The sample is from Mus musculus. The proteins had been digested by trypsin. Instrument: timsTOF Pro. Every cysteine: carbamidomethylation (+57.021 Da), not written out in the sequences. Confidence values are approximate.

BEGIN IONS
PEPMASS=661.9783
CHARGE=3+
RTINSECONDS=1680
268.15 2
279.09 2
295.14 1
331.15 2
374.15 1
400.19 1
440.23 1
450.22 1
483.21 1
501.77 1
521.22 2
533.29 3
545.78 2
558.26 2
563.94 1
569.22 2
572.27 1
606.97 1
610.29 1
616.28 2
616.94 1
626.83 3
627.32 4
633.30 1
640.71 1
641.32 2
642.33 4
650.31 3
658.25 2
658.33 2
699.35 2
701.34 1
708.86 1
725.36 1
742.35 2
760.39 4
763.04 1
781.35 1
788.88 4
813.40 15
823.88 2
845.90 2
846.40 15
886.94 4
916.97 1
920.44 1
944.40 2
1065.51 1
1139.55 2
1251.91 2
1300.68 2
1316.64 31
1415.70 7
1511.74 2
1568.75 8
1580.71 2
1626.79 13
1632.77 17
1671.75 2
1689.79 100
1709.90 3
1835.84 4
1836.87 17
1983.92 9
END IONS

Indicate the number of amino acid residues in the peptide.
Residue count: 17.

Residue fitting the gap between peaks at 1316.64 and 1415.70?
Observed 99.06, residue mass 99.07, matched to valine (V).

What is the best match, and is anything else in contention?
#1 FFGGCVPEM[Oxidation]ALTPDDRR [0.99]

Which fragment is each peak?
295.14	b(2)
374.15	int. GGCV
545.78	y(9)++
558.26	int. PEM[Oxidation]AL
569.22	b(5)
610.29	y(10)++
650.31	y(11)-NH3++
658.33	y(5)
699.35	y(12)-H2O++
742.35	y(6)-NH3
1316.64	y(11)
1415.70	y(12)
1511.74	y(13)-CH4SO
1568.75	y(14)-CH4SO
1632.77	y(14)
1671.75	y(15)-H2O
1689.79	y(15)
1836.87	y(16)
1983.92	precursor